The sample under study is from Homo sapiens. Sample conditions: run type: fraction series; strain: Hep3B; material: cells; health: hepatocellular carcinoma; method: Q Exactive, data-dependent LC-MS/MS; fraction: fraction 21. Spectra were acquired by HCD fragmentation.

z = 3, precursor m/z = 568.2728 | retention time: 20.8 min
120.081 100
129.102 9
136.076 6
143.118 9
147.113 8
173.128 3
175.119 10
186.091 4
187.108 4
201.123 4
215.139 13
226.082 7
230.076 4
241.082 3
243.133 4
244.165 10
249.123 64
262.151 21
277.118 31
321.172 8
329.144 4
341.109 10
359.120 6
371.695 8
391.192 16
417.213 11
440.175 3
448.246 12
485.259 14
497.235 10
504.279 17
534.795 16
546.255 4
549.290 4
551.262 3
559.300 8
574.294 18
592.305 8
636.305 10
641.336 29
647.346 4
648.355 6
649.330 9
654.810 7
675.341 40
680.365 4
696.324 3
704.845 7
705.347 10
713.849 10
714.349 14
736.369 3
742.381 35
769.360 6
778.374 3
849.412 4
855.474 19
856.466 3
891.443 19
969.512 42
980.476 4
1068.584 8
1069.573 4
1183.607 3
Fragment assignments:
- imm F, 120.081
- y1, 175.119
- int. LT, 215.139
- int. ND, 230.076
- int. IE, 243.133
- a2, 249.123
- y2, 262.151
- b2, 277.118
- y5^2, 321.172
- int. NDV, 329.144
- int. END-H2O, 341.109
- int. END, 359.120
- y6^2, 371.695
- y3, 391.192
- y8^2, 485.259
- y4, 504.279
- y9^2, 534.795
- y10^2, 592.305
- y5, 641.336
- y11^2, 649.330
- y12-H2O^2, 704.845
- y12-NH3^2, 705.347
- y12^2, 713.849
- y12^2+i, 714.349
- y6, 742.381
- y13-H2O^2, 769.360
- y13^2, 778.374
- y7, 855.474
- y8, 969.512
- y9, 1068.584
- y10, 1183.607
What it could be:
#1 FEENDVNLTHIESR - firm
PTMs: none; Error: +0.4 ppm; Protein: Phenylalanine-4-hydroxylase (PAH, P00439); Residues: 55-68; Measured neutral mass: 1701.797 Da; Order taken from the database: none